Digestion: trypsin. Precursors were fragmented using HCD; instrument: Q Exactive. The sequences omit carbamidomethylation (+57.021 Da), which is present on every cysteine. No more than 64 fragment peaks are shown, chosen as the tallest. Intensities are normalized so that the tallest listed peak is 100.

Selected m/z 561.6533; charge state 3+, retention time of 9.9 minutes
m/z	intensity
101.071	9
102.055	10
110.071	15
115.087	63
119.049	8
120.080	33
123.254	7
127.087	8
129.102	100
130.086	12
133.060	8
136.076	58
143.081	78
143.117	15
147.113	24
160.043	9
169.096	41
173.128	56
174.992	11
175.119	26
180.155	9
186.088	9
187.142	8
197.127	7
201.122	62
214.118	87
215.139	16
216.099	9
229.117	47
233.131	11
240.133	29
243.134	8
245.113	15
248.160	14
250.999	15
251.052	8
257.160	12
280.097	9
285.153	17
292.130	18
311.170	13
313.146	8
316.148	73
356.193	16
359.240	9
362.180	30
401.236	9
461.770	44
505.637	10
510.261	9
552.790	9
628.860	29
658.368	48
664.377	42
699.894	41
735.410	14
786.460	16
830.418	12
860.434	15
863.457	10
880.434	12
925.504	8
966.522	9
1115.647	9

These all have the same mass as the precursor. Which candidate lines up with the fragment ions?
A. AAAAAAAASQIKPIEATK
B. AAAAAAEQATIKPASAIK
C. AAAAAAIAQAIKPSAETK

Best fit: A
Ion types: b and y; matched: 12 for A, 9 for B and 10 for C.

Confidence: secure
Fragment matches: 101.071 (imm Q), 102.055 (imm E), 115.087 (a2), 129.102 (y1-18), 130.086 (y1-17), 143.081 (b2), 147.113 (y1), 214.118 (b3), 248.160 (y2), 257.160 (a4), 285.153 (b4), 356.193 (b5), 628.860 (y12^2+), 658.368 (y6), 664.377 (y13^2+), 699.894 (y14^2+), 735.410 (y15^2+), 786.460 (y7), 880.434 (b11-17)